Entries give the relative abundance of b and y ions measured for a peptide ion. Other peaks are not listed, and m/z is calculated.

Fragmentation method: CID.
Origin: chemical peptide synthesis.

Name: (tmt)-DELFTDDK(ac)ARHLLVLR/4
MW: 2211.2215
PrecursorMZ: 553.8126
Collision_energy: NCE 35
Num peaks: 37
175.119 1 y_1
250.681 1 y_4^2
288.203 2 y_2
307.223 2 y_5^2
345.197 2 b_1
375.753 3 y_6^2
383.252 9 y_9^3
387.271 11 y_3
421.595 22 y_10^3
453.803 4 y_7^2
459.937 8 y_11^3
474.240 21 b_2
488.251 5 b_10^3
489.322 16 y_8^2
493.619 49 y_12^3
500.355 20 y_4
533.937 14 b_11^3
542.642 15 y_13^3
571.632 9 b_12^3
574.375 20 y_9^2
580.337 2 y_14^3
587.324 62 b_3
609.326 8 b_13^3
613.440 5 y_5
623.351 1 y_15^3
631.888 32 y_10^2
689.402 62 y_11^2
731.872 12 b_10^2
734.392 25 b_4
739.926 100 y_12^2
750.498 2 y_6
800.402 21 b_11^2
813.460 18 y_13^2
835.440 2 b_5
856.944 2 b_12^2
950.467 4 b_6
1065.494 1 b_7

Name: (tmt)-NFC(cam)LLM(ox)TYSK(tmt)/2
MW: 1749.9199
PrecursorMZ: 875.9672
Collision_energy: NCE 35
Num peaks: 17
344.213 28 b_1
376.276 29 y_1
463.308 65 y_2
491.282 32 b_2
626.371 52 y_3
651.312 62 b_3
727.419 69 y_4
764.396 100 b_4
877.480 29 b_5
987.538 26 y_6
1024.516 28 b_6
1100.622 20 y_7
1125.563 18 b_7
1260.653 26 y_8
1288.627 11 b_8
1375.659 12 b_9
1407.721 14 y_9

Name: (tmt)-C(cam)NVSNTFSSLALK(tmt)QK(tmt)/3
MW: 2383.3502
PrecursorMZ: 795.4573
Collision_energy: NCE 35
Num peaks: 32
376.276 39 y_1
390.201 8 b_1
431.300 12 y_3^2
487.842 25 y_4^2
504.334 59 y_2
523.360 22 y_5^2
579.902 14 y_6^2
603.312 31 b_3
623.418 15 y_7^2
666.934 22 y_8^2
690.344 17 b_4
740.469 20 y_9^2
804.387 14 b_5
848.014 10 y_11^2
861.592 46 y_3
891.530 53 y_12^2
905.435 24 b_6
941.064 100 y_13^2
974.676 39 y_4
998.086 36 y_14^2
1005.048 54 b_14^2
1045.713 39 y_5
1052.503 8 b_7
1139.535 3 b_8
1158.797 7 y_6
1226.567 7 b_9
1245.829 10 y_7
1332.861 7 y_8
1339.651 7 b_10
1410.688 8 b_11
1479.930 3 y_9
1523.773 5 b_12

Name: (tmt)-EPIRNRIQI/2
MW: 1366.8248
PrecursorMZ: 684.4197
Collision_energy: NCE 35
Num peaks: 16
359.213 32 b_1
363.229 1 b_4^2
420.250 2 b_5^2
456.266 2 b_2
456.791 1 y_7^2
498.301 25 b_6^2
505.317 47 y_8^2
529.346 5 y_4
554.843 9 b_7^2
569.350 6 b_3
618.872 100 b_8^2
643.389 9 y_5
725.451 5 b_4
799.490 2 y_6
839.494 4 b_5
1009.627 16 y_8

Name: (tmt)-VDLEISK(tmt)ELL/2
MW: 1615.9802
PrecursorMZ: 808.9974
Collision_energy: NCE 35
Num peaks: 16
329.239 8 b_1
444.266 44 b_2
530.826 1 y_7^2
557.350 8 b_3
622.387 14 b_7^2
644.882 3 y_9^2
686.392 100 b_4
731.486 9 y_4
743.450 71 b_9^2
799.476 26 b_5
818.518 16 y_5
886.508 5 b_6
931.603 20 y_6
1060.645 13 y_7
1173.729 35 y_8
1288.756 17 y_9

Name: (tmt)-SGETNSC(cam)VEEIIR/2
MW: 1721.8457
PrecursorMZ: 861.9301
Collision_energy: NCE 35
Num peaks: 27
288.203 14 y_2
317.202 24 b_1
374.224 17 b_2
401.287 49 y_3
459.739 15 y_7^2
503.266 94 b_3
530.330 93 y_4
560.277 13 y_9^2
604.314 33 b_4
659.372 31 y_5
675.322 2 y_11^2
703.833 7 y_12^2
718.357 69 b_5
758.441 24 y_6
805.389 39 b_6
918.471 31 y_7
965.420 46 b_7
1005.503 55 y_8
1064.488 59 b_8
1119.546 38 y_9
1193.531 94 b_9
1220.594 100 y_10
1322.573 85 b_10
1349.637 13 y_11
1406.658 47 y_12
1435.657 55 b_11
1548.741 64 b_12

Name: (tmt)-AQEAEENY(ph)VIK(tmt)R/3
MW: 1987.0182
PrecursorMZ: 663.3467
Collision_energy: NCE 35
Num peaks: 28
266.692 10 y_2^2
301.207 12 b_1
323.234 15 y_3^2
372.768 15 y_4^2
429.266 19 b_2
494.283 8 y_5^2
532.377 8 y_2
551.305 100 y_6^2
558.308 59 b_3
615.826 16 y_7^2
629.346 37 b_4
645.461 11 y_3
680.347 2 y_8^2
715.866 81 y_9^2
744.529 5 y_4
758.388 73 b_5
780.387 6 y_10^2
844.416 3 y_11^2
887.431 56 b_6
907.461 97 b_11^2
987.559 2 y_5
1001.474 13 b_7
1101.602 2 y_6
1230.645 1 y_7
1244.503 5 b_8
1343.572 5 b_9
1359.687 1 y_8
1456.656 7 b_10

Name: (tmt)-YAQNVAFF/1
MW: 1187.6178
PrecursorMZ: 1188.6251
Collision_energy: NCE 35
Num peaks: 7
393.234 7 b_1
464.271 9 b_2
592.329 18 b_3
706.372 57 b_4
805.441 81 b_5
876.478 98 b_6
1023.546 100 b_7

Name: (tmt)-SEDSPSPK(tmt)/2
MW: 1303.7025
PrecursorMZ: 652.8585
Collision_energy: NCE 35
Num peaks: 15
317.202 4 b_1
376.276 9 y_1
446.245 9 b_2
473.328 34 y_2
494.761 14 y_7^2
560.361 12 y_3
561.272 100 b_3
648.304 1 b_4
657.413 6 y_4
744.445 62 y_5
745.357 19 b_5
832.389 10 b_6
859.472 6 y_6
929.441 2 b_7
988.515 3 y_7

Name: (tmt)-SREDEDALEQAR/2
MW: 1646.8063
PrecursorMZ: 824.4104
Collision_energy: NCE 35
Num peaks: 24
374.215 13 y_3
473.303 6 b_2
481.225 3 b_6^2
503.257 1 y_4
573.285 2 b_8^2
602.346 5 b_3
616.341 2 y_5
637.807 5 b_9^2
666.313 2 y_11^2
687.378 100 y_6
701.836 10 b_10^2
717.373 52 b_4
737.355 17 b_11^2
802.405 18 y_7
846.415 7 b_5
931.448 43 y_8
961.442 80 b_6
1032.479 3 b_7
1046.475 8 y_9
1145.564 2 b_8
1175.517 5 y_10
1274.606 17 b_9
1402.665 3 b_10
1473.702 8 b_11

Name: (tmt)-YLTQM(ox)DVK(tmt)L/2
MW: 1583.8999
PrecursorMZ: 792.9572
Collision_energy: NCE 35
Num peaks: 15
393.234 23 b_1
489.360 18 y_2
506.318 23 b_2
588.428 100 y_3
607.365 15 b_3
703.455 15 y_4
727.410 45 b_8^2
735.424 15 b_4
850.491 6 y_5
882.459 4 b_5
978.549 8 y_6
997.486 63 b_6
1079.597 19 y_7
1096.555 10 b_7
1192.681 15 y_8